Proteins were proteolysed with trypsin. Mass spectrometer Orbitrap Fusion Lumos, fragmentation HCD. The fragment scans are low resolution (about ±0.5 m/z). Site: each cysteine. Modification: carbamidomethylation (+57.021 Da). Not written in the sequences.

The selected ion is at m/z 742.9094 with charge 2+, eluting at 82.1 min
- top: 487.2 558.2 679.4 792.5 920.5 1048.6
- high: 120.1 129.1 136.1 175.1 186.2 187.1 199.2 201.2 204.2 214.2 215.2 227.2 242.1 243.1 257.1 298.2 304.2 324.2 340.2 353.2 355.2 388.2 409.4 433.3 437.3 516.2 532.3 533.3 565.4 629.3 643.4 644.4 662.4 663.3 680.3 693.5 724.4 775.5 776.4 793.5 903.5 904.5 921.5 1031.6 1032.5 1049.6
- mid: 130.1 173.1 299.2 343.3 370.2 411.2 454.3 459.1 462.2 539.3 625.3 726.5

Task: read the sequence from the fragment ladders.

The precursor ion (m/z 742.9094, charge 2+) has a neutral mass of 1483.804 Da.

y ions read from the C-terminal end; the starting point is water plus a proton (19.018):
y1 175.1: +156.1 = R
y2 304.2: +129.1 = E
y3 433.3: +129.1 = E
y4 532.3: +99.0 = V
y5 679.4: +147.1 = F
y6 792.5: +113.1 = L/I
y7 920.5: +128.0 = K/Q
y8 1048.6: +128.1 = K/Q
Subtract the last y ion from the whole peptide (MH+): 436.2 = a stretch of undetermined residues

b series, read from the N-terminus, beginning at a proton (1.007):
b ion 324.2: +323.2 = a gap that may be C(+57.02) + Y, or H + W (this step gives no order)
b ion 437.3: +113.1 = L/I
b ion 565.4: +128.1 = K/Q
b ion 693.5: +128.1 = K/Q

These steps get as far as [gap 323.2]L(K/Q)(K/Q)LFVEER, leaving the gaps open. Leu and Ile weigh the same, so both are written L.

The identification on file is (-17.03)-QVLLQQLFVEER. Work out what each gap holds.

323.2: (-17.03)-QVL, 323.185 by calculation
Total: 1483.803 Da calculated, 1483.804 Da from the precursor.

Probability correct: 0.99
Peak assignments:
120.1: Imm-F
175.1: y_1
304.2: y_2
324.2: b_3
433.3: y_3
437.3: b_4
532.3: y_4
565.4: b_5
679.4: y_5
680.3: y_5+i
693.5: b_6
792.5: y_6
793.5: y_6+i
920.5: y_7
921.5: y_7+i
1048.6: y_8
1049.6: y_8+i